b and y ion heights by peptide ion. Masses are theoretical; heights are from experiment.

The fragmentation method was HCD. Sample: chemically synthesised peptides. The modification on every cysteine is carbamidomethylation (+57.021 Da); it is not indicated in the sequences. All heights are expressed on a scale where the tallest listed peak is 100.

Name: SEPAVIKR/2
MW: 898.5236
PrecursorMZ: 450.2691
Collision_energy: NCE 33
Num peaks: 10
175.119 11 y1
217.082 18 b2
258.187 2 y4++
293.705 6 y5++
303.214 4 y2
342.232 100 y6++
416.298 17 y3
515.366 33 y4
586.404 39 y5
683.456 86 y6

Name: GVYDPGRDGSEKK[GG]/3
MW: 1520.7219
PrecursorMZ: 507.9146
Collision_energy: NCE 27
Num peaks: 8
157.097 8 b2
261.156 4 y1
320.160 1 b3
435.187 1 b4
495.752 1 y8++
544.278 100 y9++
601.792 17 y10++
683.323 63 y11++

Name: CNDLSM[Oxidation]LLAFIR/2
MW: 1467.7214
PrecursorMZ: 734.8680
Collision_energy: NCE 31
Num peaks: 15
175.119 36 y1
275.081 35 b2
288.203 22 y2
390.108 99 b3
435.271 39 y3
503.192 15 b4
506.309 63 y4
619.393 47 y5
732.477 42 y6
850.343 4 b7
879.512 32 y7
966.544 100 y8
1034.464 11 b9
1079.628 21 y9
1194.655 30 y10

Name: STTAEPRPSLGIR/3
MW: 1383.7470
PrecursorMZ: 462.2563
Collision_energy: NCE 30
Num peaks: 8
175.119 7 y1
189.087 9 b2
448.277 83 y8++
512.799 15 y9++
548.317 48 y10++
598.841 100 y11++
642.393 8 y6
649.365 6 y12++

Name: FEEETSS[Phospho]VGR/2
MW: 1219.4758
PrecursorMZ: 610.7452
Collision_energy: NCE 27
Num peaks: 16
175.119 4 y1
232.140 18 y2
277.118 100 b2
331.209 12 y3
343.647 2 y6++
406.161 24 b3
472.690 3 y8++
498.207 9 y4
535.203 11 b4
537.211 3 y9++
585.239 14 y5
636.251 4 b5
686.287 37 y6
815.329 22 y7
944.372 56 y8
1073.415 9 y9

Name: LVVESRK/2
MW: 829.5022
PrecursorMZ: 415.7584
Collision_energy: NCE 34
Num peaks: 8
147.113 11 y1
213.160 21 b2
309.682 8 y5++
359.216 5 y6++
390.246 24 y3
519.289 33 y4
618.357 100 y5
717.425 18 y6

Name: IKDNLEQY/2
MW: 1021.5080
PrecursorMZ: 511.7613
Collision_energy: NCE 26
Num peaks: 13
182.081 100 y1
242.186 3 b2
310.140 32 y2
357.195 13 b6++
421.224 31 b7++
439.182 7 y3
471.256 19 b4
584.340 38 b5
666.309 2 y5
713.383 72 b6
781.336 3 y6
841.441 59 b7
909.431 43 y7

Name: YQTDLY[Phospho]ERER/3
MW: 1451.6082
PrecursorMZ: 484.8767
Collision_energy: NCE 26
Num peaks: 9
175.119 2 y1
292.129 10 b2
416.671 2 y5++
460.263 1 y3
473.213 18 y6++
530.727 10 y7++
581.250 100 y8++
645.280 8 y9++
832.335 1 y5

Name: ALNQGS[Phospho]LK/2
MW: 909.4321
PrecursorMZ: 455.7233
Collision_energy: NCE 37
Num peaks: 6
147.113 100 y1
185.128 48 b2
260.197 25 y2
299.171 12 b3
484.217 7 y4
726.318 18 y6